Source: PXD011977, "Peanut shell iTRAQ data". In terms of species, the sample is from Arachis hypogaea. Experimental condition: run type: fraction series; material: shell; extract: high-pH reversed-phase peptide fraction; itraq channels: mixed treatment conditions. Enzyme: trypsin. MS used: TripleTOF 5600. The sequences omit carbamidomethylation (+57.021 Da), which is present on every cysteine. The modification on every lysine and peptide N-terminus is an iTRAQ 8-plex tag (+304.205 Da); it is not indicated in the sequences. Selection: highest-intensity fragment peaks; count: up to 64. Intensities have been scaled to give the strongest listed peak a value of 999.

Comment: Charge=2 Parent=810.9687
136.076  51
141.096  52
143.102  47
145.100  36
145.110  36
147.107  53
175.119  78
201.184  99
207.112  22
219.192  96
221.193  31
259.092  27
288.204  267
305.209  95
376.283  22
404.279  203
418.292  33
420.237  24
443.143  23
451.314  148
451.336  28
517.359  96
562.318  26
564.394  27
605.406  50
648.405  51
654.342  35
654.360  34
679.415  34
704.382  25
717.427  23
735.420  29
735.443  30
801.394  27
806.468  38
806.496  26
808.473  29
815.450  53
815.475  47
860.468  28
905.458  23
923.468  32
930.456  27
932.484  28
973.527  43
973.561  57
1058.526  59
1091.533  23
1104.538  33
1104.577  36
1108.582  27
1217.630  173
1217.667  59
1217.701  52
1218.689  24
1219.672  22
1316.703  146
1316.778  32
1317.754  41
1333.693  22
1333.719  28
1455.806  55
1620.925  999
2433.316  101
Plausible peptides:
- VLMSAPLTTDLR (confidence 99%)
PTMs: only the fixed ones
Chemical formula: C64[13C]7H125N18[15N]O21S
Precursor mass error: +0.3 ppm
Explained intensity: 50%
From protein: Putative L24 ribosomal protein (Ahy_Scaffold1g107000, B4UWB3)
Protein positions: 28-39
Species: Arachis hypogaea
Precursor neutral mass: 1619.923 Da
Order not fixed by the main ion series: P6-T9
Labelled peaks:
y1 175.12
y2 288.20
intact tag 305.21
a1 376.28
b1 404.28
b2 517.36
b3 648.41
b4-H2O 717.43
b4 735.44
b5 806.47
y7 815.45
y9 973.53
y10 1104.58
y11 1217.67
b9 1218.69
b10 1333.72
precursor 1620.93